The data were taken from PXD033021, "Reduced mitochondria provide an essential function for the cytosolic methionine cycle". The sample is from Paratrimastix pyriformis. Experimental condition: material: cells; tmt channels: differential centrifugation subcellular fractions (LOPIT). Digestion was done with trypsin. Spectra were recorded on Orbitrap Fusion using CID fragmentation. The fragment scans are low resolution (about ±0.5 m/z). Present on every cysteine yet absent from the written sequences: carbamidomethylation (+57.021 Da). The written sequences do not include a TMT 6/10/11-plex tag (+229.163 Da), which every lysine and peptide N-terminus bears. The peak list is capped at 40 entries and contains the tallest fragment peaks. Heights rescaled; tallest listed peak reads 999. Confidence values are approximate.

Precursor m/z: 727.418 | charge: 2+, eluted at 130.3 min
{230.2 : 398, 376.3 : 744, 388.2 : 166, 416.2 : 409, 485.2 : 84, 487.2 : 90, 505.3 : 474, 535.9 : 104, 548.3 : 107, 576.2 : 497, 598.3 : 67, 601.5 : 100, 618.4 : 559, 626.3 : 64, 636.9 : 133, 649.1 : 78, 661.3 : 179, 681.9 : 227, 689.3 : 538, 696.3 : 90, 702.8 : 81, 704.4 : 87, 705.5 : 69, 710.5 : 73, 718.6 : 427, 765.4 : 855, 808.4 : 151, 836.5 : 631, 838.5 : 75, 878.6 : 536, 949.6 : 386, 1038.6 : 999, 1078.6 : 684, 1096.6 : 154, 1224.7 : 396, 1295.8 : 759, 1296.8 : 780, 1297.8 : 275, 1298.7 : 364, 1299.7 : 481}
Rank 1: WCLFLEK
Estimated probability: 99%
Modified residues: only the fixed ones
Molecular formula: C64[13C]8H110N12[15N]2O15S
Calculated monoisotopic mass: 1452.8205 Da
Explained intensity: 64%
Source protein: Translation initiation factor 4E (PAPYR_155, A0ABQ8UZE5)
Location: 126-132
Order not shown by the fragments: none
Identified fragments: y1 = 376.3, a1 = 388.2, b1 = 416.2, y2-H2O = 487.2, y2 = 505.3, a2 = 548.3, b2 = 576.2, y3-NH3 = 601.5, y3 = 618.4, a3 = 661.3, b3 = 689.3, precursor-H2O++ = 718.6, y4 = 765.4, a4 = 808.4, b4 = 836.5, y5 = 878.6, b5 = 949.6, y6 = 1038.6, b6 = 1078.6